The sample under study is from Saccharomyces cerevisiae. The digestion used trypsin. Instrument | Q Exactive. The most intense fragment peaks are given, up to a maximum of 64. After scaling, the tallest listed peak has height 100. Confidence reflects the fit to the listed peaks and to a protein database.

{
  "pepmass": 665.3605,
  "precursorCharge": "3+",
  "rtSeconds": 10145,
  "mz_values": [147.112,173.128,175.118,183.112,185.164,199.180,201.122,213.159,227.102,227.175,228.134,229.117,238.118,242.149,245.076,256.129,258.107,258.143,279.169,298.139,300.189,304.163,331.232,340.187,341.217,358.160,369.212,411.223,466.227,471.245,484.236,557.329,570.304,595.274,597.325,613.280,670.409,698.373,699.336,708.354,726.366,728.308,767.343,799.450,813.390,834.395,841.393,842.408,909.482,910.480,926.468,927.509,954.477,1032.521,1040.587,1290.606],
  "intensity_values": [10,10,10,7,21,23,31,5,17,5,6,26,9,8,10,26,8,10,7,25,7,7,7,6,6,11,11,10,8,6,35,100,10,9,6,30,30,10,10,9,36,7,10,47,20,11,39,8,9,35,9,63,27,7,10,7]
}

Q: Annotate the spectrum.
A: 147.112 (y1), 331.232 (y3), 557.329 (y5), 279.169 (y5(2+)), 670.409 (y6), 799.450 (y7), 927.509 (y8), 1040.587 (y9), 229.117 (b2), 484.236 (b5), 597.325 (b6), 841.393 (b8), 954.477 (b9), 910.480 (y8-NH3), 466.227 (b5-H2O), 201.122 (a2), 813.390 (a8), 199.180 (internal LL-CO), 227.102 (internal PE), 227.175 (internal LL), 238.118 (internal PSA-H2O), 242.149 (internal LQ), 245.076 (internal DE), 256.129 (internal PSA), 258.107 (internal QE), 298.139 (internal PEA), 340.187 (internal ELP), 358.160 (internal IDE), 369.212 (internal PSAI), 411.223 (internal LPEA), 471.245 (internal IDEL), 613.280 (internal PSAIDE)

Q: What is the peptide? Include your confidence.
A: IDPSAIDELLQELPEALK
Probability correct: 99%

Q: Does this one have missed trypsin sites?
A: Zero.